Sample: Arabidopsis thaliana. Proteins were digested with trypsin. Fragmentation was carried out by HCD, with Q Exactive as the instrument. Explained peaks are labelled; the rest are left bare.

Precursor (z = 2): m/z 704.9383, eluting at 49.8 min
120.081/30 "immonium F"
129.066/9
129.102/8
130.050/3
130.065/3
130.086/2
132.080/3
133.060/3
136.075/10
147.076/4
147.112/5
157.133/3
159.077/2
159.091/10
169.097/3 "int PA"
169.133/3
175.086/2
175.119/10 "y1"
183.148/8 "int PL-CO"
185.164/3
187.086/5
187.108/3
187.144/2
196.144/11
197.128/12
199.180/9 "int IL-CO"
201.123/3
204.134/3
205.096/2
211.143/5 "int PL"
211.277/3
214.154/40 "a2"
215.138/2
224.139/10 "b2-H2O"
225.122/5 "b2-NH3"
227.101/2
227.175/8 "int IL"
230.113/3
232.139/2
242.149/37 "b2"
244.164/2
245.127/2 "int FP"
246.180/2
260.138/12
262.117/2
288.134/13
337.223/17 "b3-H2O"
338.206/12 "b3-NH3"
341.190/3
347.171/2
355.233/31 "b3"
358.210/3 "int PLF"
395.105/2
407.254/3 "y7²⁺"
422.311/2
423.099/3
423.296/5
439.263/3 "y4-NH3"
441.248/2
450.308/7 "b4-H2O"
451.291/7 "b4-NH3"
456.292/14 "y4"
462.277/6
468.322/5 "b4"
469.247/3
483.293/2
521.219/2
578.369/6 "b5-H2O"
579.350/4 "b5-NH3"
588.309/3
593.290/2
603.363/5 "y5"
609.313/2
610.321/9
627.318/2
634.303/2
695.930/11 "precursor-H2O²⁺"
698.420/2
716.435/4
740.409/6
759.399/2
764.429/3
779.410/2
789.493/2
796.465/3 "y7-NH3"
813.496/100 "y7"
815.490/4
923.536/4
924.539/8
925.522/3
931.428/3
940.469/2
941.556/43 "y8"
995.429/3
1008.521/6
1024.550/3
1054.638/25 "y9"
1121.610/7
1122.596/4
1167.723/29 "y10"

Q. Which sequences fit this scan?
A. QILIQPLFPAIR
Confidence in the match: 0.99

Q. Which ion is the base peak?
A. The ion observed at m/z 813.496 is y7. It represents the last 7 residues (PLFPAIR), charge 1+.